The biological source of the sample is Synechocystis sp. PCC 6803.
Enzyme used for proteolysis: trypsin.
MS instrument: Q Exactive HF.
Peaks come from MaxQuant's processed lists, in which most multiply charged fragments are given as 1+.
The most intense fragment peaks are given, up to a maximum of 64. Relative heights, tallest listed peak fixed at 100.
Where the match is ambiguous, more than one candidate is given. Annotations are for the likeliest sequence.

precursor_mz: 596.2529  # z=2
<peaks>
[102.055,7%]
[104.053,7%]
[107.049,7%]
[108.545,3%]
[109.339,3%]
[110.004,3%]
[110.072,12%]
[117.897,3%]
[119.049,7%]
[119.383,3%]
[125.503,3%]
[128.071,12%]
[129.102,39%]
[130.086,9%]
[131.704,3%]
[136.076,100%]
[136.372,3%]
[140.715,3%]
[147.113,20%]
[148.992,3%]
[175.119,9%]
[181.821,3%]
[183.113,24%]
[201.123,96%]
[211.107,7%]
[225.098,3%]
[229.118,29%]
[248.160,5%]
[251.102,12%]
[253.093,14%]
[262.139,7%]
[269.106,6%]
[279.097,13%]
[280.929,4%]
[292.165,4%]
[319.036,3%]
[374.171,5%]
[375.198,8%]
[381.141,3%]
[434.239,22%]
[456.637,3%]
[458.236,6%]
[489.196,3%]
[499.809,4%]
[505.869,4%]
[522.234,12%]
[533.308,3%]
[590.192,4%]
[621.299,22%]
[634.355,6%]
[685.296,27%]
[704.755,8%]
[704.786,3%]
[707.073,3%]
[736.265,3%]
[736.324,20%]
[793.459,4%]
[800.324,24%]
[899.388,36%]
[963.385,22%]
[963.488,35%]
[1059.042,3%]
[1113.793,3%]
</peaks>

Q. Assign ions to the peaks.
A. 136.076 immonium Y, 201.123 a2, 899.388 y7-CH4SO, 229.118 b2, 685.296 y5, 800.324 y6, 621.299 y5-CH4SO, 963.385 y7, 736.324 y6-CH4SO, 279.097 int YD, 522.234 y4, 251.102 int YD-CO, 175.119 y1, 375.198 y3, 211.107 b2-H2O, 102.055 a1, 104.053 immonium M, 458.236 y4-CH4SO, 374.171 b3-H2O, 489.196 b4-H2O

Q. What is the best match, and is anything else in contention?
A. EVYDYM(+15.99)AER
Estimated probability: 99%

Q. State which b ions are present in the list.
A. b2.